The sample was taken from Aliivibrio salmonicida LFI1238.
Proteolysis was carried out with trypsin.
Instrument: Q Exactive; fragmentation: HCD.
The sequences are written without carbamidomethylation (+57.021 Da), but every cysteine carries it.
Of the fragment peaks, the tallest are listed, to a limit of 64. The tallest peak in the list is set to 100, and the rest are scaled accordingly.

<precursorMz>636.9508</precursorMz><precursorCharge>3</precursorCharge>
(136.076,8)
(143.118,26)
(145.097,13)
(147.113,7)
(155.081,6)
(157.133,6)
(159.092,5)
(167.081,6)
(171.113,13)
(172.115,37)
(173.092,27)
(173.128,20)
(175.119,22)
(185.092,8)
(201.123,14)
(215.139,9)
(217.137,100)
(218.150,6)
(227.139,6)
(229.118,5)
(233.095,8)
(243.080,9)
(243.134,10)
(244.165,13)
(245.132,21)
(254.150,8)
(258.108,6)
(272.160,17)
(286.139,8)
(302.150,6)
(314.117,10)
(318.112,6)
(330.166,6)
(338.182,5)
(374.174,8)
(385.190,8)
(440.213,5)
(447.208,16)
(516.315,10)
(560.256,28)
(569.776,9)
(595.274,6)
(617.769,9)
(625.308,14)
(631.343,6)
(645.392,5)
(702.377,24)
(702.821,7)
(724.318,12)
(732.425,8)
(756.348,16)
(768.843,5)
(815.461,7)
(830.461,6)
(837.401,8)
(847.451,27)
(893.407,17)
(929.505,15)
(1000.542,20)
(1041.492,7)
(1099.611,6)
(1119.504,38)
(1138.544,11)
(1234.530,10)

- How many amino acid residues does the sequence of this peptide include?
  Number of residues: 15.

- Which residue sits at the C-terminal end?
  Arginine (R)

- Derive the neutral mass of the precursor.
  1907.831 Da, where the mass equals 3 times (m/z − 1.00728).

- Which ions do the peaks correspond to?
  175.119 y(1) +R, 338.182 y(2) +Y, 625.308 y(4) +TW, 756.348 y(5) +M, 893.407 y(6) +H, 447.208 y(6)++, 1119.504 y(8) +PE, 560.256 y(8)++, 1234.530 y(9) +D, 617.769 y(9)++, 702.821 y(11)++ +GI, 245.132 b(2) +MI, 374.174 b(3) +E, 217.137 a(2), 286.139 int GID, 318.112 int EMG, 136.076 imm Y, 159.092 imm W

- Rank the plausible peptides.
    MIEMGIDPEHMTWYR (prob. 99%)
Likely also present: TAVANIADLLDR, 2+, precursor 636.35. Ions: 173.092 b(2), 272.160 b(3), 516.315 y(4), 631.343 y(5), 702.377 y(6), 815.461 y(7), 929.505 y(8), 1000.542 y(9), 1099.611 y(10)